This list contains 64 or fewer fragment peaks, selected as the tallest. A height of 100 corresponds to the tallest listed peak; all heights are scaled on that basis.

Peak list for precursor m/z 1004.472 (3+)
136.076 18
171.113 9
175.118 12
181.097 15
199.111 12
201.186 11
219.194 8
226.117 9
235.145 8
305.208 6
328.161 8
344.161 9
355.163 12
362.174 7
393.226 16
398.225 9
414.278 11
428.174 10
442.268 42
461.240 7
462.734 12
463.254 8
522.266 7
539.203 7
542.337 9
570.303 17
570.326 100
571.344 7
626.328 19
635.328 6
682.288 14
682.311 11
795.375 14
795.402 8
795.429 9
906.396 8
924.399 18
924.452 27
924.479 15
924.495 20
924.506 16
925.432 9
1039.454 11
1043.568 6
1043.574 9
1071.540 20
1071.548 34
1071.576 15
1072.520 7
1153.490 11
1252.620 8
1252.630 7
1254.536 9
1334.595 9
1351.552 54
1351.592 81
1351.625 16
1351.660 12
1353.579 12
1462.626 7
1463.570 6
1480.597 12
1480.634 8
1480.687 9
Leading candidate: [iTRAQ8plex]-HQPQEFPTYVEPTNDEIC[Carbamidomethyl]EAFR - near certain
Modified residues: an iTRAQ 8-plex tag on the N-terminus and carbamidomethylation on C18
Elemental formula: C126[13C]7H195N34[15N]O43S
Theoretical neutral mass: 3010.4074 Da
Cleavages seen: 16 of 21
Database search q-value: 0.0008
Observed mass: 3010.394 Da
Interpreted peaks: 136.08 imm Y, 175.12 y1, 226.12 internal-QP, 355.16 internal-PQE, 393.23 y3, 398.23 b4^2+, 414.28 a1, 428.17 internal-PTND, 442.27 b1, 461.24 internal-PTYV, 522.27 y4, 542.34 a2, 570.33 b2, 626.33 b8-H2O^2+, 635.33 b8^2+, 682.29 y5, 795.38 y6, 795.43 b4, 906.40 y7-H2O, 924.48 b5, 1039.45 y8, 1071.55 b6, 1153.49 y9, 1252.63 b8-NH3, 1254.54 y10, 1351.59 y11, 1462.63 y12-H2O, 1480.63 y12

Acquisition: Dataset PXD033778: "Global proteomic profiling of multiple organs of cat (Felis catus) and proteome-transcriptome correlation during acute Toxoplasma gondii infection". The sample is from Felis catus. The digesting enzyme was trypsin. The peptides were measured on TripleTOF 5600.